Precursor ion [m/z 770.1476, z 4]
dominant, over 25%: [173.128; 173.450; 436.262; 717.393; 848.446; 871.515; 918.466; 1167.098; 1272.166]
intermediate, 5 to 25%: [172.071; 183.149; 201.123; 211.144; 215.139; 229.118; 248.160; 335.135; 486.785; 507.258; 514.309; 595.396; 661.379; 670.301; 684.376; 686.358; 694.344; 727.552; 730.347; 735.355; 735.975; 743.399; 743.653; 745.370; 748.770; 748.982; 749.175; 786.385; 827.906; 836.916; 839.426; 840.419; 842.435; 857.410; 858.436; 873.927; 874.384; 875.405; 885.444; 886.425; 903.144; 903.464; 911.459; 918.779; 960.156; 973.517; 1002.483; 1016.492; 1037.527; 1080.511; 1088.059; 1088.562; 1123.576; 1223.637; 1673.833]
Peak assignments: y7 = 871.515 | y22 3+ = 848.446 | a2 = 173.128 | y22 2+ = 1272.166 | y20 2+ = 1167.098 | y7 2+ = 436.262 | NGY internal = 335.135 | b2 = 201.123 | y19 2+ = 1123.576 | y18 2+ M+1 = 1088.562 | y5 = 661.379 | b9 = 903.464 | y4 = 514.309 | y18 2+ = 1088.059 | y8 2+ = 486.785 | y21 2+ = 1223.637 | b9-NH3 = 886.425 | b9-H2O = 885.444
Candidate sequences:
* TVNGYPLSATETRPNFEDLTPIFPNKR 90%
PTMs: none
Molecular formula: C138H213N37O43
Mass error: -0.2 ppm
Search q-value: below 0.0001
Observed mass: 3076.561 Da

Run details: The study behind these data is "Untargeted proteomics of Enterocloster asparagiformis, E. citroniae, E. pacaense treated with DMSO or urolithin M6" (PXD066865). Experimental condition: material: cell lysate; treatment: vehicle (DMSO); time: 4 h. Proteins were cut into peptides with trypsin. Spectrometer: Orbitrap Fusion.